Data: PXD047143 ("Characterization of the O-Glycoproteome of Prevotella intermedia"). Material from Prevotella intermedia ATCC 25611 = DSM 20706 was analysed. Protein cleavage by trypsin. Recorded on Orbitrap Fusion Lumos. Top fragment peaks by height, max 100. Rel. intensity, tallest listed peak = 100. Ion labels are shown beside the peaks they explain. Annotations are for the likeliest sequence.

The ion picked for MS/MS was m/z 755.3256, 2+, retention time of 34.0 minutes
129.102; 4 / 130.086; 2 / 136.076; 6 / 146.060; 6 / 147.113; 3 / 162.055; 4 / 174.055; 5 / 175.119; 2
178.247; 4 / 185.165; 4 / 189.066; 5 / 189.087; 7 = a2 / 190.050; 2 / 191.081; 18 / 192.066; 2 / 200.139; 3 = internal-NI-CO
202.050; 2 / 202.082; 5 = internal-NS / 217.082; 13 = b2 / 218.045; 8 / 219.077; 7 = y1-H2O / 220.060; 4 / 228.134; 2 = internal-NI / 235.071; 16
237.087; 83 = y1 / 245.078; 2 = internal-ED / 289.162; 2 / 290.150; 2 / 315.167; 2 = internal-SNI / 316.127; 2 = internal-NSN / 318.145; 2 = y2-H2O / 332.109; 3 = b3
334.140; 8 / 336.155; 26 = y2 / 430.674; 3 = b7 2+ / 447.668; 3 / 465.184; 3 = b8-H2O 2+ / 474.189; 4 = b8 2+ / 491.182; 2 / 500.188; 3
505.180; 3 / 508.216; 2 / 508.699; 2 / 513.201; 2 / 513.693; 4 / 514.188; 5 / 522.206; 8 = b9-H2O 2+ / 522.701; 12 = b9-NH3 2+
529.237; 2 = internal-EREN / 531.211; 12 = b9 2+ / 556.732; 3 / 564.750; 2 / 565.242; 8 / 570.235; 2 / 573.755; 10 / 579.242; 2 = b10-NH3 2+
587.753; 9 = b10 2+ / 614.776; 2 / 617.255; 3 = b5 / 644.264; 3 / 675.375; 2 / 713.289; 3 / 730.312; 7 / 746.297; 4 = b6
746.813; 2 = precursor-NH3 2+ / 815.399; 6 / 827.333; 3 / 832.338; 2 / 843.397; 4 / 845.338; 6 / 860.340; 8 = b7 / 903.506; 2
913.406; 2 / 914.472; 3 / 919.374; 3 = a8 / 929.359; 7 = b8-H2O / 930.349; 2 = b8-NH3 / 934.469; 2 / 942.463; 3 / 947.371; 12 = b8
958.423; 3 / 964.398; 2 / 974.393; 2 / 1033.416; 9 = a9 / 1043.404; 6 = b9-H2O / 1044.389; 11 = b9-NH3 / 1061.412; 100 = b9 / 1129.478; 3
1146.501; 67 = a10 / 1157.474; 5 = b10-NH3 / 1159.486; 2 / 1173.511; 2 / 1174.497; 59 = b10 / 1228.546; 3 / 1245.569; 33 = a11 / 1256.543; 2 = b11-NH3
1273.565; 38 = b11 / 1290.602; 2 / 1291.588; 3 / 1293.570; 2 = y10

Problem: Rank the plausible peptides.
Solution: SEDERENSNIVW(+31.99) - 0.90

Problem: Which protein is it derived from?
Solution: DUF4595 domain-containing protein (CTM59_12480, A0A2M8TI63), residues 267 to 278 (shared; other genes: 6).